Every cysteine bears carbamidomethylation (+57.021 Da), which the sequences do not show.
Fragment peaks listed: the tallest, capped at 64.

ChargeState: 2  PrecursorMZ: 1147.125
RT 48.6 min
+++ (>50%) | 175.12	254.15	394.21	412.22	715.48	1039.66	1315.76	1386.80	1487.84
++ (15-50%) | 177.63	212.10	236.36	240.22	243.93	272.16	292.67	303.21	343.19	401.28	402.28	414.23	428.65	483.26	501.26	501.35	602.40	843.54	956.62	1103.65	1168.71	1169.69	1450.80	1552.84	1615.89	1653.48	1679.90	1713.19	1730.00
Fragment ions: y1 175.12, b3-H2O 254.15, b3 272.16, y2 303.21, b4 343.19, y3 402.28, b5-H2O 412.22, internal-ALQT 414.23, b6-H2O 483.26, b6 501.26, y4 501.35, y5 602.40, y6 715.48, y7 843.54, y8 956.62, y9-CH4SO 1039.66, y9 1103.65, y11-CH4SO 1315.76, y12-CH4SO 1386.80, y12 1450.80, y13-CH4SO 1487.84, y14 1679.90
Hits:
1) ASLASALQTAFEM[Oxidation]LQLTVVKR 0.99
PTMs: oxidation on M13; Formula: C101H173N27O31S; Share of listed intensity explained: 71%; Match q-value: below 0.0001; From protein: Anti-sigma-factor antagonist (Fjoh_3137, A5FF71); Taxon: Flavobacterium johnsoniae

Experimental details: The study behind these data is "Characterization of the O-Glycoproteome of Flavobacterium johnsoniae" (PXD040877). Organism of origin: Flavobacterium johnsoniae UW101. Digested with trypsin. MS used: Orbitrap Fusion Lumos.